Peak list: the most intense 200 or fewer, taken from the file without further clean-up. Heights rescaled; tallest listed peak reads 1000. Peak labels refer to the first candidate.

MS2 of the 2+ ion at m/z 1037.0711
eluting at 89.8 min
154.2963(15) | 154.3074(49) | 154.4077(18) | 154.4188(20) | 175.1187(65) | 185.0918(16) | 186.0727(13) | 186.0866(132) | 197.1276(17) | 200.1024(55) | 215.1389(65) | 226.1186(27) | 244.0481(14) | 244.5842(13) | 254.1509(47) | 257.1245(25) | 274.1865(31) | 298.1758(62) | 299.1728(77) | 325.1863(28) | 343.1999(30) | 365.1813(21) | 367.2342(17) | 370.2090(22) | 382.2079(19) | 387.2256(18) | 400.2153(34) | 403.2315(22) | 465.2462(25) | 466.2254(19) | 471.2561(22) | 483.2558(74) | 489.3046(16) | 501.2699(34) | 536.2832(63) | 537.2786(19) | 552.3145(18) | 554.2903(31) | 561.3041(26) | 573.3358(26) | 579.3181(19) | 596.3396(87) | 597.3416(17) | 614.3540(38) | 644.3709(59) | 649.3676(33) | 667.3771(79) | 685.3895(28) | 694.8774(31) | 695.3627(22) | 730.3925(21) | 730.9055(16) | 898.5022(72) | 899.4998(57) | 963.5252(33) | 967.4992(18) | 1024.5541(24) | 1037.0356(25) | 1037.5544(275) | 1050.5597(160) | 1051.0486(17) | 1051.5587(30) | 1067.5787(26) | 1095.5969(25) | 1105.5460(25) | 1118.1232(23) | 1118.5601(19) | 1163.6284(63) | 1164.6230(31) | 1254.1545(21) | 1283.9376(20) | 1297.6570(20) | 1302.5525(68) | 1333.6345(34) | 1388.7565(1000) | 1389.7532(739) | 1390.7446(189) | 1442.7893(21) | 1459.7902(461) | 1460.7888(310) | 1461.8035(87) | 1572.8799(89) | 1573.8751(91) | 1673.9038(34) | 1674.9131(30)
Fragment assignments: 175.1187 is y1 | 186.0866 is b2 | 197.1276 is internal LT-H2O | 215.1389 is internal LT | 226.1186 is internal PQ | 274.1865 is y2 | 299.1728 is b3 | 325.1863 is internal QLT-H2O | 343.1999 is internal QLT | 382.2079 is b4-H2O | 387.2256 is internal TTIA | 400.2153 is b4 | 403.2315 is y3 | 483.2558 is b5-H2O | 501.2699 is b5 | 573.3358 is y5 | 596.3396 is b6-H2O | 597.3416 is b6-H2O 13C | 614.3540 is b6 | 644.3709 is y6 | 667.3771 is b7-H2O | 685.3895 is b7 | 694.8774 is y13++ | 730.3925 is y14++ | 963.5252 is y9 | 1050.5597 is y10 | 1051.5587 is y10 13C | 1163.6284 is y11 | 1164.6230 is y11 13C | 1388.7565 is y13 | 1389.7532 is y13 13C | 1390.7446 is y13 13C2 | 1442.7893 is y14-NH3 | 1459.7902 is y14 | 1460.7888 is y14 13C | 1461.8035 is y14 13C2 | 1572.8799 is y15 | 1573.8751 is y15 13C | 1673.9038 is y16 | 1674.9131 is y16 13C
Potential peptides:
- GQLTTIAPQLSGYVAAVEVR, high, 99%
Modified residues: none
Cleavages seen: 14 of 19
Species: Paracoccus denitrificans
Order not fixed by the main ion series: G1-Q2, P8-Q9, G12-V14, A16-V17

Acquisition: Species sampled: Paracoccus denitrificans SD1. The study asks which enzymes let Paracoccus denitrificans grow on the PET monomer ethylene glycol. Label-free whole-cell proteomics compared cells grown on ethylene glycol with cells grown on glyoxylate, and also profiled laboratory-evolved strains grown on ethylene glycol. Proteins were digested with trypsin. Note that the data were acquired on Orbitrap Exploris 480 with HCD fragmentation.